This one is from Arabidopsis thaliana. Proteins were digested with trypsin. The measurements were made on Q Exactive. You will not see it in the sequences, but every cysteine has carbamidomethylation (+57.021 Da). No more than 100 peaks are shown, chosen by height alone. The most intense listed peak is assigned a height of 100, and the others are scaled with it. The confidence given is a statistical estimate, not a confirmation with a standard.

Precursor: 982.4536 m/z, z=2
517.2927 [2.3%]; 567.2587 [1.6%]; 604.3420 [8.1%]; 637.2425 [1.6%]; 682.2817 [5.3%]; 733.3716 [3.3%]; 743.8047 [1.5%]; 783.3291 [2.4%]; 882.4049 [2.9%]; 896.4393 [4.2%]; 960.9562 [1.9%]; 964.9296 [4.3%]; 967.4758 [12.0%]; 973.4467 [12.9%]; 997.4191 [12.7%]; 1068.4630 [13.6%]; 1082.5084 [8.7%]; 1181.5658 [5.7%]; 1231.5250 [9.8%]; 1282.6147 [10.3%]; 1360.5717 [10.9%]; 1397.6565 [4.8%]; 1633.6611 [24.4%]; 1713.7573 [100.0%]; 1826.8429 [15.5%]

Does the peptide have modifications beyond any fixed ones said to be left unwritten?
No modification to report.

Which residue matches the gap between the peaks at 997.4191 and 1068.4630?
Gap of 71.0439 observed, consistent with residue mass 71.0371 for alanine (A).

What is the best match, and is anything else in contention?
HLGGSDDTVDAYESGELAK
Reliability: confident, 99%

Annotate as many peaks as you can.
y5 at 517.2927, y6 at 604.3420, y7 at 733.3716, y8 at 896.4393, y9 at 967.4758, y10 at 1082.5084, y11 at 1181.5658, y12 at 1282.6147, y13 at 1397.6565, y17 at 1713.7573, y18 at 1826.8429, b6 at 567.2587, b7 at 682.2817, b8 at 783.3291, b9 at 882.4049, b10 at 997.4191, b11 at 1068.4630, b12 at 1231.5250, b13 at 1360.5717, b16 at 1633.6611, b15-H2O²⁺ at 743.8047, prec-H2O²⁺ at 973.4467

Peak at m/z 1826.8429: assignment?
m/z 1826.8429, ion y18, the last 18 residues (LGGSDDTVDAYESGELAK), charge 1+.